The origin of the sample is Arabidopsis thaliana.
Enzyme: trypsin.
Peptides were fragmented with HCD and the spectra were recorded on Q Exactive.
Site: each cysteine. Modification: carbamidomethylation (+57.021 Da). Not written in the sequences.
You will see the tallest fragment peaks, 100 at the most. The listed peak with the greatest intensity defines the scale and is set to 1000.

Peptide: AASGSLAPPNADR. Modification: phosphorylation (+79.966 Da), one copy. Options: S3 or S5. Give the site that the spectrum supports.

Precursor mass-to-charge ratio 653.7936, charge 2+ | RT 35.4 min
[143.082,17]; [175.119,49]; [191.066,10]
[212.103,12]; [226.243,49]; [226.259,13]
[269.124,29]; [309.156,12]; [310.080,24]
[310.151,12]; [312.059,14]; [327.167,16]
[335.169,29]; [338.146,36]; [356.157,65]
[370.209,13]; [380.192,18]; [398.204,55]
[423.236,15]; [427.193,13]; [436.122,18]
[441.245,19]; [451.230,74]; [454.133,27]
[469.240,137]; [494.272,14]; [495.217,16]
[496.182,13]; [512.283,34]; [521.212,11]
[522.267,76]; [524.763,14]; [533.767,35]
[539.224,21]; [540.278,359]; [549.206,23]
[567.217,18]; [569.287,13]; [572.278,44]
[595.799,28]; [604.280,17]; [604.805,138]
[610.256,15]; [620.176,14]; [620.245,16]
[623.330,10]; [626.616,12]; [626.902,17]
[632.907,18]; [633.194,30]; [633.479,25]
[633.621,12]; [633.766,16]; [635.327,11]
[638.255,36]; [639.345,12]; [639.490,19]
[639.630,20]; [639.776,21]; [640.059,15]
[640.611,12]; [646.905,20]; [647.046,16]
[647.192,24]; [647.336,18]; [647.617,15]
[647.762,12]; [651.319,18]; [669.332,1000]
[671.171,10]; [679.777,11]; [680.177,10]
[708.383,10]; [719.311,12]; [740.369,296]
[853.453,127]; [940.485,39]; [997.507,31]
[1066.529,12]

The answer is S3, corresponding to AAS[Phospho]GSLAPPNADR. Judged by b3 at 310.080, y9 at 940.485 and y10 at 997.507, the fit is to S3 and not to S5.

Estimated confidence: firm
Peak labels: b2 143.08 | y1 175.12 | b3-H3PO4 212.10 | b4-H3PO4 269.12 | internal PPN 309.16 | b3 310.08 | internal S[Phospho]GS 312.06 | y6^2+ 335.17 | b5-H3PO4 356.16 | internal APPN 380.19 | b5-H2O 436.12 | b5 454.13 | b6-H3PO4 469.24 | internal PPNAD 495.22 | y11-H3PO4^2+ 533.77 | a6 539.22 | b7-H3PO4 540.28 | b6-H2O 549.21 | b6 567.22 | y12-H3PO4^2+ 569.29 | y5 572.28 | precursor-H3PO4^2+ 604.81 | a7 610.26 | b7-H2O 620.25 | b7 638.26 | y6-H2O 651.32 | y6 669.33 | y7 740.37 | y8 853.45 | y9 940.49 | y10 997.51 | y11-H3PO4 1066.53